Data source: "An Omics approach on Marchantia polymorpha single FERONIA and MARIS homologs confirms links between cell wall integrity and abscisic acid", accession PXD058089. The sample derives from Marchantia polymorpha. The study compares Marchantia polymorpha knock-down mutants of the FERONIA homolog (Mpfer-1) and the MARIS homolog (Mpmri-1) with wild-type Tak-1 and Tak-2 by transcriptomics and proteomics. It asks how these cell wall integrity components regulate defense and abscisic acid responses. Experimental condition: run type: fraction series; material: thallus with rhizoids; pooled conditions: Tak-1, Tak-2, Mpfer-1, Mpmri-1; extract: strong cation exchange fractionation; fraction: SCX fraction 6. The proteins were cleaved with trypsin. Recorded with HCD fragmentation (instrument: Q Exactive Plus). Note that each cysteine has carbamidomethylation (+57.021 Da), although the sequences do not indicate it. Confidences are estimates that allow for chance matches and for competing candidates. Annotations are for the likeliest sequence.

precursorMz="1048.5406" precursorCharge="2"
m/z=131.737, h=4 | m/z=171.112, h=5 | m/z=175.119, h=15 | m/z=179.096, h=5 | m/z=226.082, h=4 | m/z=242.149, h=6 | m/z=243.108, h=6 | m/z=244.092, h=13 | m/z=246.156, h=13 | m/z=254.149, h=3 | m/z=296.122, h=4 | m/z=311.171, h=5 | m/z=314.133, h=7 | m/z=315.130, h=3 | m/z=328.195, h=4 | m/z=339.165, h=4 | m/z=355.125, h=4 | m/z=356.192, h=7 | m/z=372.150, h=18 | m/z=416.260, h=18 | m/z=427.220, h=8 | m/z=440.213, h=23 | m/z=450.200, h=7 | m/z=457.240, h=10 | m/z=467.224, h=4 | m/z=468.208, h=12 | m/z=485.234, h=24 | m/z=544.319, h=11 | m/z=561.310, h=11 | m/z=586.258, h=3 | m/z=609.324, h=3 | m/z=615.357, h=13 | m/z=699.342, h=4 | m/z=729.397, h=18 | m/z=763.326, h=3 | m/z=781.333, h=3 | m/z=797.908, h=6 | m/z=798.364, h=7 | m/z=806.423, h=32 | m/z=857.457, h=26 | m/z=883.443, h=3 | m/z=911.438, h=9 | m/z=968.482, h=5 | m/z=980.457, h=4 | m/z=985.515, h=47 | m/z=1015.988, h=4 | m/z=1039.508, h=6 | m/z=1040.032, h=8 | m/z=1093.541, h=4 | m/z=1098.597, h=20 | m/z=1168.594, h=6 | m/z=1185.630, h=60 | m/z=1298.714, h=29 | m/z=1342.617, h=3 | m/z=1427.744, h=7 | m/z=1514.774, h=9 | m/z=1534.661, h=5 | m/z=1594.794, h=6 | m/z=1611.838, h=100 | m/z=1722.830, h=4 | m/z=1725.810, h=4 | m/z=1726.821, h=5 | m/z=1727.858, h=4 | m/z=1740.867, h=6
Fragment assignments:
  175.119 y1 +R
  246.156 y2 +A
  416.260 y4 +GL
  544.319 y5 +Q
  615.357 y6 +A
  729.397 y7 +N
  857.457 y8 +Q
  985.515 y9 +Q
  1098.597 y10 +I
  1185.630 y11 +S
  1298.714 y12 +L
  1427.744 y13 +E
  1611.838 y15 +PS
  806.423 y15(2+)
  171.112 b2 +IG
  242.149 b3 +A
  356.192 b4 +N
  485.234 b5 +E
  798.364 b8 +PSE
  911.438 b9 +L
  968.482 y9-NH3
  1168.594 y11-NH3
  797.908 y15-NH3(2+)
  339.165 b4-NH3
  467.224 b5-H2O
  468.208 b5-NH3
  781.333 b8-NH3
  980.457 b10-H2O
  1093.541 b11-H2O
  328.195 a4
  457.240 a5
  1040.032 prec-NH3(2+)
  226.082 internal NE-H2O
  243.108 internal QN
  244.092 internal NE
  296.122 internal EPS-H2O
  314.133 internal EPS
  315.130 internal ANE
  372.150 internal GANE
  427.220 internal PSEL
Candidates, best first: {"IGANEPSELSIQQNAQGLAR": "high, 99%"}
Elemental formula: C87H146N28O32
Theoretical neutral mass: 2095.0658 Da
Precursor mass error: +0.4 ppm
Matched intensity: 82%
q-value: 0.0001
Protein: Fructose-bisphosphate aldolase (AXG93_4324s1250, A0A176VZW8)
Location: 149-168
Taxon: Marchantia polymorpha
Observed mass: 2095.067 Da
Stretches of unproven order: I1-G2, P6-S7, G17-L18